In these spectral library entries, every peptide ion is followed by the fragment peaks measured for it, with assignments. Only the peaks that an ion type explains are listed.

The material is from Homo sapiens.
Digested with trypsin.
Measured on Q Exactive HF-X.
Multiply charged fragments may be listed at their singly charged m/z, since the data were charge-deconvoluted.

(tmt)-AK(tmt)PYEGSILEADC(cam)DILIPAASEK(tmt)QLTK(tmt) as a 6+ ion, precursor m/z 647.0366
102.055	5	imm. E
133.043	4	imm. C(cam)
136.076	7	imm. Y
141.103	8	internal PA-CO
169.098	10	internal PA
187.072	2	internal EG
201.124	4	internal SI
229.119	3	internal DI
230.171	27	intact tag
240.135	4	internal PAA
243.135	4	internal LE
276.066	11	internal DC(cam)
376.277	12	y1
389.149	4	internal C(cam)DI
391.092	8	internal DC(cam)D
462.131	4	internal ADC(cam)D
477.325	13	y2
590.409	5	y3
658.467	9	b2
718.468	2	y4
813.469	4	internal PAASEK(tmt)
918.583	6	b4
1047.627	12	b5
1075.728	8	y5
1104.649	18	b6
1163.686	20	a7
1173.670	22	b7-H2O
1191.681	76	b7
1204.772	7	y6
1276.771	18	a8
1286.754	7	b8-H2O
1304.765	54	b8
1362.840	18	y8
1417.850	29	b9
1433.878	12	y9
1512.915	4	y10-H2O
1530.930	100	y10
1546.892	28	b10
1617.932	8	b11
1644.013	5	y11
1732.958	13	b12
1757.098	3	y12
2008.015	22	b14
How sure: 0.99

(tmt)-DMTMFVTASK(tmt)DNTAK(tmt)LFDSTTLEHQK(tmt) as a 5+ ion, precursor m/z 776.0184
102.055	8	imm. E
104.053	7	imm. M
110.072	94	imm. H
120.081	42	imm. F
230.171	81	intact tag
249.099	10	internal EH-H2O
266.126	8	internal HQ
267.111	10	internal EH
345.198	16	b1
376.277	77	y1
476.238	9	b2
487.308	17	y2-NH3
504.336	84	y2
577.287	17	b3
641.395	100	y3
708.328	31	b4
752.428	12	y4-H2O
770.439	19	y4
855.397	30	b5
883.524	10	y5
954.464	8	b6
1055.512	6	b7
1172.651	8	y8
1685.870	20	b11
2329.256	14	b15
2704.438	48	b18
2875.504	10	b20-NH3
2892.518	19	b20
2922.625	10	y20
2976.555	32	b21-NH3
3089.642	7	b22-NH3
3106.651	13	b22
3235.693	32	b23
How sure: 0.99

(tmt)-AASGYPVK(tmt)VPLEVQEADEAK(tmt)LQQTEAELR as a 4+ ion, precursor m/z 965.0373
136.076	4	imm. Y
175.119	22	y1
183.150	5	internal PL-CO
211.145	5	internal PL
230.171	50	intact tag
271.177	4	y2-NH3
273.213	7	a1
288.204	32	y2
301.208	13	b1
340.188	9	internal PLE
344.250	3	a2
372.245	9	b2
439.257	4	internal VPLE
459.277	6	b3
488.284	9	y4
516.299	11	b4
554.388	6	internal PVK(tmt)
651.368	9	a5
653.457	4	internal PVK(tmt)V
679.363	22	b5
718.376	3	y6
846.434	4	y7
875.485	5	b7
974.492	5	y8
1087.578	8	y9
1204.749	10	a8
1232.744	72	b8
1303.818	17	a9
1331.812	60	b9
1444.837	3	y10
1515.873	9	y11
1541.950	6	b11
1644.915	20	y12
1670.993	13	b12
1759.943	3	y13
1770.062	5	b13
1830.980	7	y14
1898.123	3	b14
1960.024	3	y15
2088.080	3	y16
2187.153	5	y17
2213.229	5	b17
2316.189	3	y18
2509.310	4	y20-NH3
2526.329	30	y20
2625.396	5	y21
2770.570	6	b20
2982.666	3	y22
3011.713	3	b22
3178.779	10	y24
3556.943	3	y28
3569.939	4	b27
3857.147	100	precursor
How sure: 0.99

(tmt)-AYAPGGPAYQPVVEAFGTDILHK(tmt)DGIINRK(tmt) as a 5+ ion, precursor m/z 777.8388
101.071	7	imm. Q
110.072	11	imm. H
120.081	10	imm. F
136.076	65	imm. Y
141.103	6	internal AP-CO
155.082	5	internal PG
169.098	9	internal AP
169.134	45	internal PV-CO
197.129	40	internal PV
201.124	4	internal VE-CO
212.104	7	internal PGG
226.119	5	internal QP
229.119	8	internal VE
230.171	29	intact tag
292.130	9	internal YQ
296.198	11	internal PVV
300.156	7	internal VEA
301.208	9	b1
376.277	12	y1
380.194	5	internal PGGPA
425.241	9	internal PVVE
460.220	4	internal PAYQ
464.272	17	b2
496.278	4	internal PVVEA
507.315	4	a3
535.310	53	b3
632.362	5	b4
689.384	24	b5
718.412	6	a6
746.406	100	b6
843.459	26	b7
886.503	11	a8
896.485	4	b8-H2O
914.497	40	b8
929.612	57	y6
1044.641	4	y7
1077.560	8	b9
1205.617	5	b10
1401.899	7	y8
1538.957	13	y9
1652.045	8	y10
1765.127	27	y11
1880.157	7	y12
1981.205	3	y13
2021.203	4	y14-NH3
2038.225	33	y14
2185.294	32	y15
2256.330	34	y16
2367.360	10	y17-H2O
2385.373	32	y17
2484.442	39	y18
2583.510	8	y19
2680.564	27	y20
2791.608	9	y21-NH3
How sure: 0.99

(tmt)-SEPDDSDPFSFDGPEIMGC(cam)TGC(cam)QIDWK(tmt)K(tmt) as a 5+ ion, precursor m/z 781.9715
104.053	13	imm. M
120.081	41	imm. F
133.043	16	imm. C(cam)
155.082	13	internal GP
199.108	10	internal EP-CO
217.134	25	internal PF-CO
227.103	29	internal EP
230.171	76	intact tag
245.129	12	internal PF
270.109	9	internal DGP
284.126	22	internal GPE
314.151	17	internal PFS-H2O
317.203	10	b1
328.115	11	internal PDD
332.162	13	internal PFS
340.188	11	internal PEI
376.277	44	y1
399.152	9	internal DGPE
418.250	13	a2
446.246	63	b2
594.258	10	internal PFSFD
658.328	23	b4
733.536	13	y2
773.354	33	b5
860.387	10	b6
919.616	73	y3
957.404	14	b7-H2O
975.414	100	b7
1034.644	44	y4
1072.467	12	b8
1147.728	25	y5
1258.761	9	y6-NH3
1275.788	18	y6
1435.818	14	y7
1492.840	41	y8
1593.888	28	y9
1753.917	13	y10
1810.941	61	y11
1941.981	37	y12
How sure: 0.99

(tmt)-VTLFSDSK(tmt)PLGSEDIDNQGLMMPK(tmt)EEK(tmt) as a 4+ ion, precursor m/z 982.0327
120.081	6	imm. F
230.171	95	intact tag
301.244	20	a1
329.239	31	b1
376.277	19	y1
430.287	18	b2
445.298	6	internal SK(tmt)
505.319	11	y2
543.372	14	b3
599.268	6	internal PLGSED
634.363	8	y3
690.441	11	b4
892.501	32	b6
979.536	4	b7
1088.675	100	y5
1194.635	5	b18-NH3++
1219.714	36	y6
1308.795	17	a8
1318.782	5	b8-H2O
1336.791	64	b8
1350.755	24	y7
1463.838	7	y8
1518.935	6	a10
1520.859	17	y9
1546.929	15	b10
1603.950	8	b11
1648.920	5	y10
1690.984	4	b12
1762.964	19	y11
1820.025	6	b13
1877.994	5	y12
1935.053	40	b14
2048.137	9	b15
2163.165	24	b16
2277.209	12	b17
2405.265	6	b18
2445.265	10	b19-NH3
2462.288	23	b19
2575.369	7	b20
2589.334	13	y19
How sure: 0.99